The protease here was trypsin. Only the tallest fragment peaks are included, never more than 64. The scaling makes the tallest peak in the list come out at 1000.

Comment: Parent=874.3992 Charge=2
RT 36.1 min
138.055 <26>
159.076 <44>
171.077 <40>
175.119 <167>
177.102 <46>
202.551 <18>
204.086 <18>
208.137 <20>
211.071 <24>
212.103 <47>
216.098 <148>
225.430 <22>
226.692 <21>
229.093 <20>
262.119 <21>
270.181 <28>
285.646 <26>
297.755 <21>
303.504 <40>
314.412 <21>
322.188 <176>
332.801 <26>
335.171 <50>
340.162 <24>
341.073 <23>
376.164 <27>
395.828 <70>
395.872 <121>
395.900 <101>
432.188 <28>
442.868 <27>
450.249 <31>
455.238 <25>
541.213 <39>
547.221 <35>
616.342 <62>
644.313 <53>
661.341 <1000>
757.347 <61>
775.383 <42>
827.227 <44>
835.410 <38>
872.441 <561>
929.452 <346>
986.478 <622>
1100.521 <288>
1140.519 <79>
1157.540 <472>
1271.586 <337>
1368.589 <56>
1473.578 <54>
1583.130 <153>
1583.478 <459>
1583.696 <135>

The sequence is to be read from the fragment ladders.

In neutral form, the 2+ precursor at m/z 874.3992 has a mass of 1746.784 Da.

The y ions, taken from the C-terminus, build up from water plus a proton (19.018):
y1 175.119: +156.101 = R
y2 322.188: +147.069 = F
y3 450.249: +128.061 = Q
y5 661.341: +211.092 = a gap that may be N + P (this step gives no order)
y6 775.383: +114.042 = N
y7 872.441: +97.058 = P
y8 929.452: +57.011 = G
y9 986.478: +57.026 = G
y10 1100.521: +114.043 = N
y11 1157.540: +57.019 = G
y12 1271.586: +114.046 = N
Interval from the last y ion to the full peptide (MH+): 476.21 = a gap that this step does not resolve

b series from the N-terminal end, starting value H+ (1.007):
b2 159.076: +158.069 = a gap that may be A + S, or G + T (this step gives no order)
b3 216.098: +57.022 = G

Across the two ladders, b 216.098 to the complement of y 1271.586: 261.11 = a gap that may be F + N (this step gives no order)

What the steps support is [gap 158.069]G[gap 261.11]NGNGGPN[gap 211.092]QFR; they leave the rest open.

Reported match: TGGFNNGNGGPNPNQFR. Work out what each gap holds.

158.069: TG, 158.069 by calculation
261.11: FN, 261.111 by calculation
211.092: PN, 211.096 by calculation
The peptide's calculated mass is 1746.782 Da.

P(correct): 99%
Ions assigned: 175.119: y1+; 322.188: y2+; 450.249: y3+; 661.341: y5+; 775.383: y6+; 872.441: y7+; 929.452: y8+; 986.478: y9+; 1100.521: y10+; 1157.540: y11+; 1271.586: y12+; 159.076: b2+; 216.098: b3+; 644.313: y5-NH3+; 1140.519: y11-NH3+; 1368.589: y13-NH3+; 212.103: internal-PN; 229.093: internal-NN; 262.119: internal-FN; 340.162: internal-PNQ; 376.164: internal-FNN